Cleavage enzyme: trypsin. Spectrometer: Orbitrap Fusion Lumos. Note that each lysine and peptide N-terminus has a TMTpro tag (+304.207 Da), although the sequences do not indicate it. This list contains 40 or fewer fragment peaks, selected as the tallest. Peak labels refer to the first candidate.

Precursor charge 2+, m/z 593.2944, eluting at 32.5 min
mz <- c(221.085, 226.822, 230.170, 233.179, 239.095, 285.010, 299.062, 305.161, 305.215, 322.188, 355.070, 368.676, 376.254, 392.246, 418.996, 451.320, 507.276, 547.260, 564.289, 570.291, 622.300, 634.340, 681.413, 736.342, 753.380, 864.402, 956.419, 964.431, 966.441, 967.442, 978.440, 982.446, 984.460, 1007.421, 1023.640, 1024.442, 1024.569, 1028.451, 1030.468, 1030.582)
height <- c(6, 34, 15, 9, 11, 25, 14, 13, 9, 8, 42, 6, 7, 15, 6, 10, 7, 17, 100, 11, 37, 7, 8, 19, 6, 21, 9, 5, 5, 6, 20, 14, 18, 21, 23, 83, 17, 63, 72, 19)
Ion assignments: 322.188 [y2+ +FR], 564.289 [y4+ +NQ], 392.246 [b1+ +S], 507.276 [b2+ +S[+27.9949]], 622.300 [b3+ +D], 736.342 [b4+ +N], 864.402 [b5+ +Q], 305.161 [y2-NH3+], 547.260 [y4-NH3+], 305.215 [cleaved tag]
Leading candidate: SS[+27.9949]DNQFR
Match confidence: high
Elemental formula: C43[13C]7H77N13[15N]2O18 | Precursor mass error: -0.3 ppm | Intensity explained: 29% | Backbone bonds with an ion: 5 of 6 | Precursor neutral mass: 1184.574 Da | Residues the ladder does not order: F6-R7